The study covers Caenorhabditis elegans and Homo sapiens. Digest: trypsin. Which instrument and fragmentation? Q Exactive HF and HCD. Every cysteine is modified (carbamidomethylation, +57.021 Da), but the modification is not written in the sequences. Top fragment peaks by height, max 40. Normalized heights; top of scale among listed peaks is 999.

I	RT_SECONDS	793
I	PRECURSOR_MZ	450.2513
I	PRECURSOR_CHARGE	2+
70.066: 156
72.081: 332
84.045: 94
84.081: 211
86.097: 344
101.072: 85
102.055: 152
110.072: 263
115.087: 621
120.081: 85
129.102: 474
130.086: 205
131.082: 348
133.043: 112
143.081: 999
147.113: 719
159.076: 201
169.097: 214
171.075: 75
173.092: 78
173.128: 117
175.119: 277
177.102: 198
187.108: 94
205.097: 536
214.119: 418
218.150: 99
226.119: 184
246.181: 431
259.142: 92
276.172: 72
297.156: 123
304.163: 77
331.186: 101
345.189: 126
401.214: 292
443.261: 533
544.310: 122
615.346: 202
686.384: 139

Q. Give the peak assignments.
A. 70.066 = imm P, 84.045 = imm Q-NH3, 84.081 = imm K-NH3, 101.072 = imm Q, 115.087 = a2, 129.102 = y1-H2O, 130.086 = y1-NH3, 143.081 = b2, 147.113 = y1, 173.092 = internal AT, 214.119 = b3, 218.150 = y2, 226.119 = internal PQ, 297.156 = internal PQA, 443.261 = y4, 544.310 = y5, 615.346 = y6, 686.384 = y7

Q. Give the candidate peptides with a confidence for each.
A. AAAAATPQAK - near certain, 99%

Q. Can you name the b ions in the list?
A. b2 and b3.

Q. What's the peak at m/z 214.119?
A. The ion at m/z 214.119 is b3, corresponding to the first 3 residues (AAA), charge 1+.

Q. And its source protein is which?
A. RRM domain-containing protein (nifk-1, Q22135, Caenorhabditis elegans), residues 264 to 273.

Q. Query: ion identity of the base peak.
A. Peak at m/z 143.081, assigned b2: the first 2 residues (AA), charge 1+.